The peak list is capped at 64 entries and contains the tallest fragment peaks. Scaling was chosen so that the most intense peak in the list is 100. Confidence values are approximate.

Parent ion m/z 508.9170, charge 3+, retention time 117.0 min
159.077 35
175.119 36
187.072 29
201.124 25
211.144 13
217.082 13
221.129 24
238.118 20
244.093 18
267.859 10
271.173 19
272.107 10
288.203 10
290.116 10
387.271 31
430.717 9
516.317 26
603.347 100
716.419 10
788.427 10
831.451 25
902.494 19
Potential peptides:
1. GEGMTFADISEVIR: 99%
PTMs: none | Share of listed intensity explained: 81% | Backbone bonds with an ion: 9 of 13 | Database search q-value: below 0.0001 | Protein's organism: Cupriavidus metallidurans | Precursor neutral mass: 1523.729 Da
Assignments:
m/z 159.077: a2
m/z 175.119: y1
m/z 187.072: b2
m/z 201.124: IS internal
m/z 217.082: SE internal
m/z 244.093: b3
m/z 271.173: y2-NH3
m/z 272.107: GMT-H2O internal
m/z 288.203: y2
m/z 290.116: GMT internal
m/z 387.271: y3
m/z 516.317: y4
m/z 603.347: y5
m/z 831.451: y7
m/z 902.494: y8

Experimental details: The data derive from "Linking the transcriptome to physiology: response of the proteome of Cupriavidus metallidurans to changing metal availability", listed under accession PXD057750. Derived from Cupriavidus metallidurans CH34. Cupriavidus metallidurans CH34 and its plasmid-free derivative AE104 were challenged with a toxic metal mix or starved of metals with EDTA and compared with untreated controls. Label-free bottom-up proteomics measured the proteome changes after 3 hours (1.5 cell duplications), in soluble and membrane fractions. Sample conditions: medium: Tris-buffered mineral salt medium with sodium gluconate. The peptides come from proteins digested with trypsin. Spectra were acquired by HCD fragmentation; the instrument was Orbitrap Exploris 480.